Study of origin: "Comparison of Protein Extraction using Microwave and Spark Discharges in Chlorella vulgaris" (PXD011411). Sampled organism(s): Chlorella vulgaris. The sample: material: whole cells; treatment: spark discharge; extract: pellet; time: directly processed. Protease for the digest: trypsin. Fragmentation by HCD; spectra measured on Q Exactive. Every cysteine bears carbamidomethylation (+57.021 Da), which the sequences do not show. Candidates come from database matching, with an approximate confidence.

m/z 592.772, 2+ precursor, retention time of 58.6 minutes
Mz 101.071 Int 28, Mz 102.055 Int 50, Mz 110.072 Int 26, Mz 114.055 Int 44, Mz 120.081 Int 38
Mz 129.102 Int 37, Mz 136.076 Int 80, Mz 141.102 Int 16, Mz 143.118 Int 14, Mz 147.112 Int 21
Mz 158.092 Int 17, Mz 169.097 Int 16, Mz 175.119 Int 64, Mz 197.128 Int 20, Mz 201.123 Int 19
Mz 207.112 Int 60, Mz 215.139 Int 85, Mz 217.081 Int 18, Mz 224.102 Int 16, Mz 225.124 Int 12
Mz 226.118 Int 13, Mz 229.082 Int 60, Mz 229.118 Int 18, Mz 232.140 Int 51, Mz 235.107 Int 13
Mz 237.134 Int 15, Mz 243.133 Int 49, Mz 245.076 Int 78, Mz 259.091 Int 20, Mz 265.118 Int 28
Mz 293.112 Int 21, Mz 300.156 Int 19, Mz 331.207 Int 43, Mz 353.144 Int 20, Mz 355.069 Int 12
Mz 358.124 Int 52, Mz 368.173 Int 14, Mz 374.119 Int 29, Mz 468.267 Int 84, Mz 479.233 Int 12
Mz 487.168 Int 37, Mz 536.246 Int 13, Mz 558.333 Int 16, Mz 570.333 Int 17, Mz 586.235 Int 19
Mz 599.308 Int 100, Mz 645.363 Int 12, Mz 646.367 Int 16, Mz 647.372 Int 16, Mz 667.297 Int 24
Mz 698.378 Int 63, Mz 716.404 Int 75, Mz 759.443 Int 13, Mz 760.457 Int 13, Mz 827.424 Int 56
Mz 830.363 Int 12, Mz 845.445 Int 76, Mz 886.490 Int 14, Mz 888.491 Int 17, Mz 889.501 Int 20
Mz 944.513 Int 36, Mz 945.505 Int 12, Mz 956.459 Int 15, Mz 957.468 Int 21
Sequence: [Acetyl]-ADEEVMHVGR
Conf.: 99%
Other candidates: nothing close
PTMs: acetylation on the N-terminus
Formula: C48H77N15O18S
Calculated monoisotopic mass: 1183.5292 Da
Share of listed intensity explained: 42%
Bonds covered: 9 of 9
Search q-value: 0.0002
Protein: RRM domain-containing protein (D9Q98_002171, A0A9D4TVV3)
Neutral mass: 1183.529 Da
Fragment annotation:
- 102.055: immonium E
- 110.072: immonium H
- 114.055: b1
- 158.092: y1-NH3
- 175.119: y1
- 229.082: b2
- 232.140: y2
- 300.156: y5^2
- 331.207: y3
- 358.124: b3
- 368.173: int(VMH)
- 374.119: int(DEE)
- 468.267: y4
- 487.168: b4
- 536.246: y9^2
- 586.235: b5
- 599.308: y5
- 698.378: y6
- 827.424: y7
- 956.459: y8